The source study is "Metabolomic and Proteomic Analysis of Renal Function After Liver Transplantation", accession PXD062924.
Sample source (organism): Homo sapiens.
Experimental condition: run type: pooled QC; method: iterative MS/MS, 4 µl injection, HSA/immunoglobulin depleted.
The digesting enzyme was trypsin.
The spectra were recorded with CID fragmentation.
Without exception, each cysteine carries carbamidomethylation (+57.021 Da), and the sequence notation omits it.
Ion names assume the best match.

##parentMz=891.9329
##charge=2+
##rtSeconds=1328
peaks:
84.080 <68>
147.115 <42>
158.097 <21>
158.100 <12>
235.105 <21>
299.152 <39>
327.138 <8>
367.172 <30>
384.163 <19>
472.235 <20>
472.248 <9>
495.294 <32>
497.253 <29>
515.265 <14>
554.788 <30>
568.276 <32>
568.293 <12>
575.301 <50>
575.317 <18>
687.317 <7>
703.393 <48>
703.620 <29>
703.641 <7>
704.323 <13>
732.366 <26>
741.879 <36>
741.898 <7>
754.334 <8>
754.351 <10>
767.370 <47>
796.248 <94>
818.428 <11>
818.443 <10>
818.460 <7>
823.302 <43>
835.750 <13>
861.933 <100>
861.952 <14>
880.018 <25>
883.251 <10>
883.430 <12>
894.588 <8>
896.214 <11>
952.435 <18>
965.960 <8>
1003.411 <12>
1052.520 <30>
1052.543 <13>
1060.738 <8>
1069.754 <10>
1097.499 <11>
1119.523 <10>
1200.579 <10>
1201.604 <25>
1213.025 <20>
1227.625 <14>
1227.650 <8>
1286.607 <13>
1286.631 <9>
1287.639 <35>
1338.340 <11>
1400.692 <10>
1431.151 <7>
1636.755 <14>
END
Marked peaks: {"y1": 147.115, "y5": 575.301, "y6": 703.393, "y7": 818.428, "y9": 1052.520, "y11": 1286.631, "b3": 384.163, "b4": 497.253, "b14": 1636.755, "b11-18": 1287.639, "a2": 299.152, "parent-17^2": 883.430, "imm. K-17": 84.080}
Best hit: [Delta:H(2)C(2)]-NWGLSFYADKPETTK 85%
Mods: an acetaldehyde adduct on the N-terminus
Calculated mass: 1781.8625 Da
Mass error: -6.3 ppm
Explained intensity: 29%
Cleavages seen: 7 of 14
Protein's organism: Homo sapiens
Observed mass: 1781.851 Da
Order taken from the database: N1-G3, S5-F6, Y7-A8, P11-T14